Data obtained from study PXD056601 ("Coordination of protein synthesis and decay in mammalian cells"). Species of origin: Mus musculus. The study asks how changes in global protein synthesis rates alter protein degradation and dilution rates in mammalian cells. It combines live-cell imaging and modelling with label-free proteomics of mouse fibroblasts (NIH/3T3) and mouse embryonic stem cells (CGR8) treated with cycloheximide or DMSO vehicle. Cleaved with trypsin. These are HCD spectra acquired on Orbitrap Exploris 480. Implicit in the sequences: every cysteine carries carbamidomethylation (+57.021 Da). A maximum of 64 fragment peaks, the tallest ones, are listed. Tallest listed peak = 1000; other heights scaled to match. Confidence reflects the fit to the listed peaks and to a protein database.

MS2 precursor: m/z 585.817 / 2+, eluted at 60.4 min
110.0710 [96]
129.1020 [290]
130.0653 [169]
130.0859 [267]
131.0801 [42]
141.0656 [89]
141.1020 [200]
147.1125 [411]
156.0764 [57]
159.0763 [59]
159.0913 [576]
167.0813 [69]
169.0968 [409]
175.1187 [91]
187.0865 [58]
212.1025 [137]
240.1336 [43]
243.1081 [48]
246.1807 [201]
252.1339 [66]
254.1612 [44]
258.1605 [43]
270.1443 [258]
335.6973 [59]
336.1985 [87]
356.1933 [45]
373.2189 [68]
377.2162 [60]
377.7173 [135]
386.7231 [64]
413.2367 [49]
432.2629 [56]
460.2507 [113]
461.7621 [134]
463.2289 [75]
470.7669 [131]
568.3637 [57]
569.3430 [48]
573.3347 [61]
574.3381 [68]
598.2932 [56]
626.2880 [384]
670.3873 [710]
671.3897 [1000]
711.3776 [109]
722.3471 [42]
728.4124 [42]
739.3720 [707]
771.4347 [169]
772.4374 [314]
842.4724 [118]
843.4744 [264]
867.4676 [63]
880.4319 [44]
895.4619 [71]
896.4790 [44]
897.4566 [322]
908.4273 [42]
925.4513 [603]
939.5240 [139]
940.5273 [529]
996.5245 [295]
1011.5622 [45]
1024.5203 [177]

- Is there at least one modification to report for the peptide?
  No modification to report.

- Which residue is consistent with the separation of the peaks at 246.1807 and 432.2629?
  Taking the difference yields 186.0822, in agreement with tryptophan (W), residue mass 186.0793.

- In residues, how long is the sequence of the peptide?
  9 residues in total.

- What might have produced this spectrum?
  RPENELWVK, probability 0.99

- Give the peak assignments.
  129.1020,y(1)-H2O
130.0859,y(1)-NH3
147.1125,y(1)
159.0913,imm. W
246.1807,y(2)
254.1612,b(2)
432.2629,y(3)
463.2289,b(7)++
598.2932,a(5)
626.2880,b(5)
711.3776,a(6)
722.3471,b(6)-NH3
739.3720,b(6)
897.4566,a(7)
908.4273,b(7)-NH3
925.4513,b(7)
996.5245,a(8)
1024.5203,b(8)